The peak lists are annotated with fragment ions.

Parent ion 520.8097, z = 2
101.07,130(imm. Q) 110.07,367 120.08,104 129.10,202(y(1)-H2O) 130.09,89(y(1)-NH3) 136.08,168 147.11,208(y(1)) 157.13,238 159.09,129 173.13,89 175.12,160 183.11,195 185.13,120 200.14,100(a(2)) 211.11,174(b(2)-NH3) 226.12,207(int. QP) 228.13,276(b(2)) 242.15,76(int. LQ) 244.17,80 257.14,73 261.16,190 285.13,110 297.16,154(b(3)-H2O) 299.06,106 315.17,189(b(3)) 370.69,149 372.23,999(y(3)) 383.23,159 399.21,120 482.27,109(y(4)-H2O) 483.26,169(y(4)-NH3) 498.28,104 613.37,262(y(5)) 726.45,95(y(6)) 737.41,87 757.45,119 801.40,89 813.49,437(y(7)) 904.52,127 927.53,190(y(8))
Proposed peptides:
#1 LNSLLQPQK - 0.99
Mods: none
Molecular formula: C46H81N13O14
Error: +2.2 ppm
Observed mass: 1039.605 Da

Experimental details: Sample conditions: organism: Gallus gallus; fraction: high-pH fraction 7. The proteins underwent trypsin digestion. Fragmentation: HCD; instrument: Q Exactive.